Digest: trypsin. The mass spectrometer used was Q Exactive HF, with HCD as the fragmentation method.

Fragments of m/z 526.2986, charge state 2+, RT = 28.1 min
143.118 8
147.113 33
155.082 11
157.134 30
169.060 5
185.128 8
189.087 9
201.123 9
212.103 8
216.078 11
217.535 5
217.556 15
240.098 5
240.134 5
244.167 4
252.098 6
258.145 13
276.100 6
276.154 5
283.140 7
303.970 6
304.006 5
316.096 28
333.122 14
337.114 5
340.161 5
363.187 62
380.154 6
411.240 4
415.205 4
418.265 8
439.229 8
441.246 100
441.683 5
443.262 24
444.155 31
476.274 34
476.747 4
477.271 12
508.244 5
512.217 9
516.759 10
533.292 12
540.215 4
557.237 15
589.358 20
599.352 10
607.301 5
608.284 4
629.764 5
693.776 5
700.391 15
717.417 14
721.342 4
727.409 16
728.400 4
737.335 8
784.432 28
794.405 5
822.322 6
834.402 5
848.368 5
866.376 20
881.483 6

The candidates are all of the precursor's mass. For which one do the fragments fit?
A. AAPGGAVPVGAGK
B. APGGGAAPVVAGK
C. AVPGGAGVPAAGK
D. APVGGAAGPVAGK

Select C (AVPGGAGVPAAGK). The counts of b and y ions that match are 2 for A, 3 for B, 7 for C and 4 for D.

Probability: 99%
Identified fragments:
143.118  a2
147.113  y1
212.103  internal PGG
240.134  internal PAA
258.145  y3-NH3
283.140  internal PGGA
340.161  internal PGGAG
439.229  internal PGGAGV
441.246  y11²⁺
443.262  y5
599.352  y7
727.409  y9
784.432  y10
881.483  y11